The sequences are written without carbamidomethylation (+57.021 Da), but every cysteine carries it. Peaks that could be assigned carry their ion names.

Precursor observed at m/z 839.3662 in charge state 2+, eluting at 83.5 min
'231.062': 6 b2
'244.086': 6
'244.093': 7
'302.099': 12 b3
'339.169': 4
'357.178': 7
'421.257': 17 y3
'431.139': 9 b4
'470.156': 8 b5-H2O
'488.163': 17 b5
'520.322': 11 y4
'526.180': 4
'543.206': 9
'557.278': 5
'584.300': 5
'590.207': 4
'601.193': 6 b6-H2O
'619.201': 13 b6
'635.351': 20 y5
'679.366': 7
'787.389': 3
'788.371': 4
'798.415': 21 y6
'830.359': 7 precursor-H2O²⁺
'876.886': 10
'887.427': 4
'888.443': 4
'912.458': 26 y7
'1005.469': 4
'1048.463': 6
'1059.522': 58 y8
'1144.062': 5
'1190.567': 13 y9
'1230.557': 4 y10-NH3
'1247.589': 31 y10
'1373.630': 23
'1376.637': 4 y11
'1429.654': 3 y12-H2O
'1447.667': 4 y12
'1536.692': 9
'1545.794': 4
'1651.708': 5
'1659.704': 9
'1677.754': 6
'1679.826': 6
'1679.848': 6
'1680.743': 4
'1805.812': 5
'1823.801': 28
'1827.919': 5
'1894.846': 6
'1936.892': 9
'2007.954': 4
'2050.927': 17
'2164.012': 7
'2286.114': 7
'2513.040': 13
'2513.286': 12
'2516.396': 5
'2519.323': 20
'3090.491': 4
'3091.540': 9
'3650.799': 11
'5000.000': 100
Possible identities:
1. DDAEGMFNYDVFVR (confidence 99%)
PTMs: none | Elemental formula: C74H104N18O25S | Calculated monoisotopic mass: 1676.7141 Da | Cleavages seen: 10 of 13 | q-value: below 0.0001 | Neutral mass: 1676.718 Da

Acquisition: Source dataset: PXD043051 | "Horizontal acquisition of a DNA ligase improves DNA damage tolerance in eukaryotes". Sample species: Adineta vaga. Digest: trypsin. Mass spectrometer used: timsTOF Pro.